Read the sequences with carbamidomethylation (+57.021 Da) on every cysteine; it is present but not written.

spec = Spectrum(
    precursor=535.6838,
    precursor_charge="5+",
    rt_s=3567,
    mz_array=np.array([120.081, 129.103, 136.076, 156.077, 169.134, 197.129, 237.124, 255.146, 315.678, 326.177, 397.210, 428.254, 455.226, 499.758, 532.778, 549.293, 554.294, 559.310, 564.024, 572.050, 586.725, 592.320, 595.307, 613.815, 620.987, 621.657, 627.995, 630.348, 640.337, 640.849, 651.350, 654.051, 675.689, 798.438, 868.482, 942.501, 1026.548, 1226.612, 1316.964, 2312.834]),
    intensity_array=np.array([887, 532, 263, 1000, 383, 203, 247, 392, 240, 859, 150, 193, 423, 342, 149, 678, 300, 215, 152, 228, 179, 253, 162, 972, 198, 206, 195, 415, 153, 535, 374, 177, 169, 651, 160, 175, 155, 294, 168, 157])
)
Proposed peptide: DDKPRLLCVEPAPPRHAAPVAEVH, 0.90
Modified residues: only the fixed ones; Chemical formula: C117H188N36O34S; Calculated mass: 2673.3809 Da; Error: +0.6 ppm; Share of listed intensity explained: 59%; Backbone bonds with an ion: 11 of 23; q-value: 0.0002; Protein match: Methenyltetrahydrofolate synthase domain-containing protein (LOC113494764, A0A7E5VLE4); Residues: 438-461; Precursor neutral mass: 2673.383 Da; Residues whose order the peaks leave open: D1-C8, P11-A12, P14-H16, A21-E22
Fragment annotation:
ion	m/z
y1	156.077
PV-CO internal	169.134
PV internal	197.129
y2	255.146
y6^2	326.177
y8^2	397.210
y4	455.226
b8^2	499.758
b9^2	549.293
y5	554.294
PPRHA internal	559.310
y11^2	592.320
b10^2	613.815
b16^3	627.995
PPRHAA internal	630.348
y12^2	640.849
y6	651.350
b10	1226.612

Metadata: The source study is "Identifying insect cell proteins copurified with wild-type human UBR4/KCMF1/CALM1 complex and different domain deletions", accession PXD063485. The analysed material came from Trichoplusia ni. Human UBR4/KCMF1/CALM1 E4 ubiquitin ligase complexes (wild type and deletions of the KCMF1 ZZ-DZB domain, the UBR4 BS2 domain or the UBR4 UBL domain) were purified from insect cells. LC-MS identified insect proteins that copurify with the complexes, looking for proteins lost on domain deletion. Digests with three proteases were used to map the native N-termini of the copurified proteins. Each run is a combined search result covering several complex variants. Conditions of this sample: strain: High Five cells; material: purified recombinant human UBR4/KCMF1/CALM1 complex with copurified insect proteins; extract: HisTrap affinity and size-exclusion purification. The peptides come from proteins digested with Asp-N. Acquisition details: instrument Orbitrap Exploris 480, fragmentation HCD.